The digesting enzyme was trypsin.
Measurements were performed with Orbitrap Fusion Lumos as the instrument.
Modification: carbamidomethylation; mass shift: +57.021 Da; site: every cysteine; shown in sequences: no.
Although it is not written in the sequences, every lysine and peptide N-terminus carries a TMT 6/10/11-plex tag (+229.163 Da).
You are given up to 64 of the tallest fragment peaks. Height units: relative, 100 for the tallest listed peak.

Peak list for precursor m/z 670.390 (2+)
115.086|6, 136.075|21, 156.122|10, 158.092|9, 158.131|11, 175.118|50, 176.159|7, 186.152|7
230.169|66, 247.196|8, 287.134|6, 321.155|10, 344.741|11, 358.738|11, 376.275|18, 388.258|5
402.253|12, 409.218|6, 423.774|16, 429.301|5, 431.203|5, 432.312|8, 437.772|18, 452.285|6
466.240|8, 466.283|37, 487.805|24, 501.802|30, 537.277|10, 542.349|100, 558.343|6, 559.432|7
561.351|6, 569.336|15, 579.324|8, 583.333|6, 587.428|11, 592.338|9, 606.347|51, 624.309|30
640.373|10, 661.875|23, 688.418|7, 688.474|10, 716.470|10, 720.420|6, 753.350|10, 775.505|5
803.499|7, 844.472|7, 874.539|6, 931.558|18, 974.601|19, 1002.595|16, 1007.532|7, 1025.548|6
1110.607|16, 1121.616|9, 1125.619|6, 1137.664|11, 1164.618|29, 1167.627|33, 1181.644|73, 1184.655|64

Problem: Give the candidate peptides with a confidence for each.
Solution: KESAGAYR
Certainty: 0.99

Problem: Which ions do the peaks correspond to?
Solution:
175.12,y1
409.22,y3
466.24,y4
537.28,y5
624.31,y6
753.35,y7
587.43,b1
716.47,b2
803.50,b3
874.54,b4
437.77,b4 2+
931.56,b5
466.28,b5 2+
1002.60,b6
501.80,b6 2+
583.33,b7 2+
158.09,y1-NH3
321.16,y2-NH3
559.43,a1
688.47,a2
775.51,a3
974.60,a6
661.88,precursor-NH3 2+
287.13,internal SAGA
136.08,immonium Y
230.17,intact tag

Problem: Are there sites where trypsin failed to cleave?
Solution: 1, C-terminal to K1.